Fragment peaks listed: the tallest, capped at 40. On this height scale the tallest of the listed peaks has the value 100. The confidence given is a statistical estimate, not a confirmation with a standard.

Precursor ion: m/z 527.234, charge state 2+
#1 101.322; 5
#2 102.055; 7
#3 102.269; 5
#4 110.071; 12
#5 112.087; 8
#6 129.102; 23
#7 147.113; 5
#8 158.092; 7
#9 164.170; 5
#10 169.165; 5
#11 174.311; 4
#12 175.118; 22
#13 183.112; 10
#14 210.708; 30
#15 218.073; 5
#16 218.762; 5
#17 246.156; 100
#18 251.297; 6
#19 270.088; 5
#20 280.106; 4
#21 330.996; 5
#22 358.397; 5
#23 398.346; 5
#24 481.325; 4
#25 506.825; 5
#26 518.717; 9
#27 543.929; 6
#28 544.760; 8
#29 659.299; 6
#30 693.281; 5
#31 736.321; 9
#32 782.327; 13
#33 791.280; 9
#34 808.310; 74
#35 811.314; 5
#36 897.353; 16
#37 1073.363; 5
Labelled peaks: {"immonium E": 102.055, "immonium R-NH3": 112.087, "y1-NH3+": 158.092, "y1+": 175.118, "y2+": 246.156, "precursor-NH3++": 518.717, "b5+": 693.281, "y6+": 782.327, "b6-NH3+": 791.280, "b6+": 808.310, "y7+": 897.353}
Proposed peptide: RDYEEDAR, probability 0.98
Calculated monoisotopic mass: 1052.4523 Da
Cleavages seen: 5 of 7
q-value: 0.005
Protein: Disks large homolog 1-like isoform X1 (LOC116289964, A0A6P8HAY6)
Observed mass: 1052.453 Da

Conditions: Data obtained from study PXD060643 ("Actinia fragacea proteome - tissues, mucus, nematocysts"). In terms of species, the sample is from Actinia fragacea. Recorded for this sample: material: nematocysts; extract: SDT buffer protein extract, trypsin digest. enzyme=trypsin. The mass spectrometer was Q Exactive HF.